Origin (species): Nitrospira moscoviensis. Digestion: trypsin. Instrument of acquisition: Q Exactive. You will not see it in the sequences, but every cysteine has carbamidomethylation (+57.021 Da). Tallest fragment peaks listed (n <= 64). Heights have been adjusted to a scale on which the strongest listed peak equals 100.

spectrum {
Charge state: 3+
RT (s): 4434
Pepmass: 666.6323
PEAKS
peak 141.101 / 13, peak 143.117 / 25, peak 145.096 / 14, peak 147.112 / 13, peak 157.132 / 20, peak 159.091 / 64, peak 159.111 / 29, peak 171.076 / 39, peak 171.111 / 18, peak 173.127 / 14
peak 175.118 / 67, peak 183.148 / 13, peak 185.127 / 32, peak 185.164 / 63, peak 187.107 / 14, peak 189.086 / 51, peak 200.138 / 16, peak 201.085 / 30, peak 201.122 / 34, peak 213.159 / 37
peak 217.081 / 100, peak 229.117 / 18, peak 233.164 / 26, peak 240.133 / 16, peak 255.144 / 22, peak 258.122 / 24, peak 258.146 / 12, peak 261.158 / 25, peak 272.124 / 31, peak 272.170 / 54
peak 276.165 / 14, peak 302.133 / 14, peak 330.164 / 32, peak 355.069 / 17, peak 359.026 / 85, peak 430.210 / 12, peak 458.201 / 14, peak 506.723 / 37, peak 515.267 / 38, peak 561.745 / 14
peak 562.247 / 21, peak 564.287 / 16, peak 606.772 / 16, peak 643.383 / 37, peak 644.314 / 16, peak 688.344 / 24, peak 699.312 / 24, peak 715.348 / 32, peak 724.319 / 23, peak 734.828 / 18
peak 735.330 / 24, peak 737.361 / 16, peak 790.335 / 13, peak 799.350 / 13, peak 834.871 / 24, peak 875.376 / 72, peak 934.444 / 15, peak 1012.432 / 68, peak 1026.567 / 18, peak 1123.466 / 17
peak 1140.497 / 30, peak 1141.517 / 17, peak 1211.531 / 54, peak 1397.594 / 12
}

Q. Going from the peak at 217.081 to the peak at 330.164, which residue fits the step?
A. The gap equals 113.083 and corresponds to leucine or isoleucine (L/I), which has a residue mass of 113.084.

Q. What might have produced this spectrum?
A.
  TDIAEAWAQHCAEGWPR (0.99)

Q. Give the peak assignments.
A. 175.12 (y1 +R) | 272.17 (y2 +P) | 515.27 (y4 +GW) | 644.31 (y5 +E) | 715.35 (y6 +A) | 875.38 (y7 +C) | 1012.43 (y8 +H) | 506.72 (y8(2+)) | 1140.50 (y9 +Q) | 1211.53 (y10 +A) | 1397.59 (y11 +W) | 699.31 (y11(2+)) | 734.83 (y12(2+) +A) | 799.35 (y13(2+) +E) | 834.87 (y14(2+) +A) | 217.08 (b2 +TD) | 330.16 (b3 +I) | 255.14 (y2-17) | 1123.47 (y9-17) | 561.75 (y9-18(2+)) | 790.34 (y13-18(2+)) | 189.09 (a2) | 157.13 (int. IA-28) | 185.13 (int. IA) | 201.09 (int. AE) | 201.12 (int. DI-28) | 229.12 (int. DI) | 258.12 (int. AW) | 272.12 (int. AEA) | 458.20 (int. AEAW) | 159.09 (imm(W)) | 735.33 (y12(2+) 13C)

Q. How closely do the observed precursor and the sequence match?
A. By calculation the m/z is 666.6356, which means an error of -5.0 ppm.